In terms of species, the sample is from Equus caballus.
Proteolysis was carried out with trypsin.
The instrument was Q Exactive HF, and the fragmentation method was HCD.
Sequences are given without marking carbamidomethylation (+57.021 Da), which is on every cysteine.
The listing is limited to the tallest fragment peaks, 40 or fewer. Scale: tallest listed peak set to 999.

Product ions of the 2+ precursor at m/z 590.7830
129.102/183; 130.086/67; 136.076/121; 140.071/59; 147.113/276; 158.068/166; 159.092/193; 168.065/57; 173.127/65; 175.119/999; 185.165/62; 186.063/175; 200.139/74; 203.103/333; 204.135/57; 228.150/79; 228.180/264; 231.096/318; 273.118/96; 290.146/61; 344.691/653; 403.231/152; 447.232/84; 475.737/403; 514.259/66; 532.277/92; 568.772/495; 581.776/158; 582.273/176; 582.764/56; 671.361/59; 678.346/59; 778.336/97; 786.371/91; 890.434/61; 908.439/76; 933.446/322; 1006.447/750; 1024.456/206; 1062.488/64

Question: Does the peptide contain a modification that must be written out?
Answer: No reportable modification.

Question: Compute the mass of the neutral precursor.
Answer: Neutral mass = 2 × (m/z − 1.00728) = 1179.551 Da.

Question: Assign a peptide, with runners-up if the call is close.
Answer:
1. TEFDREIDR [very high, 99%]

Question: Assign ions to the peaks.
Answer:
mz,ion
175.119,y1
290.146,y2
403.231,y3
532.277,y4
344.691,y5(2+)
475.737,y7(2+)
231.096,b2
778.336,b6
1006.447,b8
273.118,y2-NH3
514.259,y4-H2O
786.371,y6-NH3
933.446,y7-NH3
1062.488,y8-NH3
203.103,a2
581.776,prec-H2O(2+)
582.273,prec-NH3(2+)

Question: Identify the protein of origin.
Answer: hexokinase (HK1, A0A5F5PLX4), residues 296 to 304.

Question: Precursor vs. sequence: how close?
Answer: The computed m/z is 590.7833; the error is therefore -0.5 ppm.

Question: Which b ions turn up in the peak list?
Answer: b2, b6 and b8.

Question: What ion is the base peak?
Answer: The peak at m/z 175.119 is the ion y1, which here means the last residue (R), charge 1+.